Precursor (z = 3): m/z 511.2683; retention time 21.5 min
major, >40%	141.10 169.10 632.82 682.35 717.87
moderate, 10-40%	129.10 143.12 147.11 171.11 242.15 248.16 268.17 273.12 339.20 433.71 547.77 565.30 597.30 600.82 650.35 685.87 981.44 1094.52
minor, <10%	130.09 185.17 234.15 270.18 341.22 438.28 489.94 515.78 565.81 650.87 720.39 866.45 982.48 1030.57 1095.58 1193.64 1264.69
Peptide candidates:
1. PAVAVIDNGRGM[+15.9949]TSK, 0.99
Precursor mass error: +0.4 ppm; Cleavages seen: 9 of 14; From protein: Structural maintenance of chromosomes flexible hinge domain-containing protein 1 (SMCHD1, A6NHR9); Neutral mass: 1530.783 Da
Peak labels: [(129.10, "y1-H2O"), (130.09, "y1-NH3"), (141.10, "a2"), (143.12, "int AV-CO"), (147.11, "y1"), (169.10, "b2"), (171.11, "int AV"), (234.15, "y2"), (242.15, "int AVA"), (268.17, "b3"), (270.18, "int VAV"), (339.20, "b4"), (341.22, "int AVAV"), (433.71, "y8++"), (438.28, "b5"), (547.77, "y10++"), (565.30, "y11-CH4SO++"), (597.30, "y11++"), (600.82, "y12-CH4SO++"), (632.82, "y12++"), (650.35, "y13-CH4SO++"), (682.35, "y13++"), (685.87, "y14-CH4SO++"), (717.87, "y14++"), (981.44, "y9"), (1094.52, "y10")]

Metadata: Organism: Homo sapiens. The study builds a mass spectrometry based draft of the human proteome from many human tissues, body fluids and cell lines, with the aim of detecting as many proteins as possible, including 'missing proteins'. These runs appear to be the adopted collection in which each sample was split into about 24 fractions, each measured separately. Proteins were digested with trypsin. Fragmented by HCD.